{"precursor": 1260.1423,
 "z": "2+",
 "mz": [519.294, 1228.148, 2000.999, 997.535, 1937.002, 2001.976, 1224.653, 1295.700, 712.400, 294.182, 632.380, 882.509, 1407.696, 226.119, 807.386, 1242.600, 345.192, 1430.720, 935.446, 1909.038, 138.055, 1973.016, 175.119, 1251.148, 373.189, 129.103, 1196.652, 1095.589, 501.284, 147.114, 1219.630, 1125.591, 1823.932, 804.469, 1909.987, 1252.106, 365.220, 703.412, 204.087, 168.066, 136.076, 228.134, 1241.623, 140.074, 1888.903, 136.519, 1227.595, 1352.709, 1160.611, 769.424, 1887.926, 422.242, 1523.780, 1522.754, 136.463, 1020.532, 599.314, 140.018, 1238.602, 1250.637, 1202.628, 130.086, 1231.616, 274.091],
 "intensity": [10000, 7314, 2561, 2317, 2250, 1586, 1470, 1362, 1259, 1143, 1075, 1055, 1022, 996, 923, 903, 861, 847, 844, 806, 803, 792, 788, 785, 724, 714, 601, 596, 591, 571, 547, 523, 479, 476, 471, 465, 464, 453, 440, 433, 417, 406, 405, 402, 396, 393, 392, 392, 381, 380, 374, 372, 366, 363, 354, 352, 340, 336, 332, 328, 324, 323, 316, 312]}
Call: DVDRIIGLDQVAGM(+15.99)SETALPGAFK
ID confidence: firm, 99%
Chemical formula: C109H179N29O37S; Monoisotopic mass: 2518.2737 Da; Matched intensity: 71%; Backbone bonds with an ion: 20 of 23; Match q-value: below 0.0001; Precursor neutral mass: 2518.270 Da
Peaks accounted for: 519.29 y5; 1228.15 p-64^2; 2001.00 b19; 997.54 b9; 1937.00 b19-64; 1224.65 b11; 1295.70 b12; 712.40 b6; 294.18 y2; 632.38 y6; 882.51 b8; 226.12 int PGA; 935.45 b18-18^2; 1973.02 a19; 1251.15 p-18^2; 373.19 int PGAF; 129.10 y1-18; 1095.59 y21^2; 147.11 y1; 1125.59 b10; 804.47 y8; 365.22 y3; 703.41 y7; 228.13 int QV; 1352.71 b13; 769.42 b7; 1887.93 b18; 422.24 y4; 1522.75 y15; 1020.53 y10; 599.31 b5; 1202.63 y23^2; 130.09 y1-17

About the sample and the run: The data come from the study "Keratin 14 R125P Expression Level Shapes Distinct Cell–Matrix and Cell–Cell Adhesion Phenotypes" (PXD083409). Organism of origin: Homo sapiens. The peptides come from proteins digested with trypsin. Spectra were acquired on Q Exactive HF.